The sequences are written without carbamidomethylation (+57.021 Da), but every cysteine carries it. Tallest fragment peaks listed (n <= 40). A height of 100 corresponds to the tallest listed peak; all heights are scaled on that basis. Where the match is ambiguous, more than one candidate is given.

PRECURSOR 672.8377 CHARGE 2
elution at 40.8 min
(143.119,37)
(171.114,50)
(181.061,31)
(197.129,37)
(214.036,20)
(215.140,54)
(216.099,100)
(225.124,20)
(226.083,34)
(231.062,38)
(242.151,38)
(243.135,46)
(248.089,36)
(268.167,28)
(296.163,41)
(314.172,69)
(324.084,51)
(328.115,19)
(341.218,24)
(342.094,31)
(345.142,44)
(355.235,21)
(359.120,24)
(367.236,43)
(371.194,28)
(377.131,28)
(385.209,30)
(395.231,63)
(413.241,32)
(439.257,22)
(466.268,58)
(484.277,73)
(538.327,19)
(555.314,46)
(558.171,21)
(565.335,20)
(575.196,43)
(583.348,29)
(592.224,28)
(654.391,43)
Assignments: 143.119 internal AV-CO, 171.114 internal AV, 215.140 a2, 216.099 internal SQ, 225.124 b2-H2O, 231.062 y2-NH3, 242.151 internal AVA, 243.135 b2, 248.089 y2, 296.163 b3-H2O, 314.172 b3, 341.218 internal AVAV, 345.142 internal SQE, 355.235 internal LAVA, 359.120 y3-H2O, 377.131 y3, 395.231 b4-H2O, 413.241 b4, 466.268 b5-H2O, 484.277 b5, 565.335 b6-H2O, 575.196 y5-NH3, 583.348 b6, 592.224 y5, 654.391 b7
Assignment: ELAVAVAVSQEND [almost certain, 99%]
Theoretical neutral mass: 1343.6569 Da
Cleavages seen: 9 of 12
Organism: Homo sapiens

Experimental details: Source organism: Homo sapiens. Fragmented by HCD.